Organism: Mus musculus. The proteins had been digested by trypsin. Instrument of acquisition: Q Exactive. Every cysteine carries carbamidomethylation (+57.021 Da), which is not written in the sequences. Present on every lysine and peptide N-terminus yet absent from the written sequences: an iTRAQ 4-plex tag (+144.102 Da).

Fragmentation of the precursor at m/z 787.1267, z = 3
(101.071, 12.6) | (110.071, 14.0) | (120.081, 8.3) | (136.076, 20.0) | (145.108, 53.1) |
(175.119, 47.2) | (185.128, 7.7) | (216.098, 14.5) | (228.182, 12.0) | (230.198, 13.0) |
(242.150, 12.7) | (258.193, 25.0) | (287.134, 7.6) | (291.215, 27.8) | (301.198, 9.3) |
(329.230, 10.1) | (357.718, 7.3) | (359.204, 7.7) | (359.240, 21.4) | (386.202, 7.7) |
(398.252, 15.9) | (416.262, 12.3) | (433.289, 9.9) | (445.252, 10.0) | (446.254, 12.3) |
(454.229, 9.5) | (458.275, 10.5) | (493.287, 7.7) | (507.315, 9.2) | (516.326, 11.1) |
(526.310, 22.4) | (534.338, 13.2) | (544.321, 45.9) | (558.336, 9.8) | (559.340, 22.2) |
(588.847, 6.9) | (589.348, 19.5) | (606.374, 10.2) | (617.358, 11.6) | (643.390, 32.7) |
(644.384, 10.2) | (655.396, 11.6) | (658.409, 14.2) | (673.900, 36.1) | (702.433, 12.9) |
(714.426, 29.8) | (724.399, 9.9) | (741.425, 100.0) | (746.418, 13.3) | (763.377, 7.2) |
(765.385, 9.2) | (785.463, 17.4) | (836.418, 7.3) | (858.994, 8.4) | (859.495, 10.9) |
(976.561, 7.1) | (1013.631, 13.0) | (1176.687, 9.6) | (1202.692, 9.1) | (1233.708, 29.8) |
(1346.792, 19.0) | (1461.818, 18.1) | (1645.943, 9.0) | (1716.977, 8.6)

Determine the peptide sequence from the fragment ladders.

At charge 3+, a precursor m/z of 787.1267 gives a neutral mass of 2358.358 Da.

Beginning at water plus a proton (19.018), read the y ions from the C-terminus:
y1 175.119: +156.101 = R
y3 359.240: +184.121 = a mass that would fit A + L/I
y 741.425: +382.185 = an unread stretch
y 1013.631: +272.206 = K(+144.10)
y 1176.687: +163.056 = Y
y 1233.708: +57.021 = G
y 1346.792: +113.084 = L/I
y 1461.818: +115.026 = D
y 1645.943: +184.125 = a mass that would fit A + L/I
y 1716.977: +71.034 = A
Going from the last y ion to the whole peptide (MH+): 642.39 = an unread stretch

b series, read from the N-terminus, starting from a proton (1.007):
b1 258.193: +257.186 = L/I with the terminal +144.10
b2 329.230: +71.037 = A
b3 416.262: +87.032 = S
b4 544.321: +128.059 = Q
b5 643.390: +99.069 = V
b6 714.426: +71.036 = A
b7 785.463: +71.037 = A

From b 785.463, y 1461.818 and the neutral mass: 113.09 = L/I

Together the steps give LASQVAALDLGYK<382.185><184.121>R, with each open stretch written as its mass. L is written for L/I.

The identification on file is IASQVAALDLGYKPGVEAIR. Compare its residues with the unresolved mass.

Gap 382.185 -> PGVE (382.185)
Gap 184.121 -> AI (184.121)
Whole peptide: calculated 2358.351 Da, measured 2358.358.

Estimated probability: 99%
Annotation:
- imm Q, 101.071
- imm Y, 136.076
- whole tag, 145.108
- y(1), 175.119
- AL internal, 185.128
- SQ internal, 216.098
- a(1), 230.198
- VAA internal, 242.150
- b(1), 258.193
- ASQ internal, 287.134
- b(2), 329.230
- y(3), 359.240
- ASQV internal, 386.202
- b(3)-H2O, 398.252
- b(3), 416.262
- PGVEA internal, 454.229
- GYK internal, 493.287
- y(8)^2, 507.315
- a(4), 516.326
- b(4)-H2O, 526.310
- b(4), 544.321
- y(9)^2, 588.847
- LGYK internal, 606.374
- y(10)^2, 617.358
- b(5), 643.390
- y(11)^2, 673.900
- b(6), 714.426
- y(7)-NH3, 724.399
- y(7), 741.425
- b(7), 785.463
- y(15)^2, 858.994
- y(15)^2 iso1, 859.495
- y(8), 1013.631
- y(9), 1176.687
- y(10), 1233.708
- y(11), 1346.792
- y(12), 1461.818
- y(14), 1645.943
- y(15), 1716.977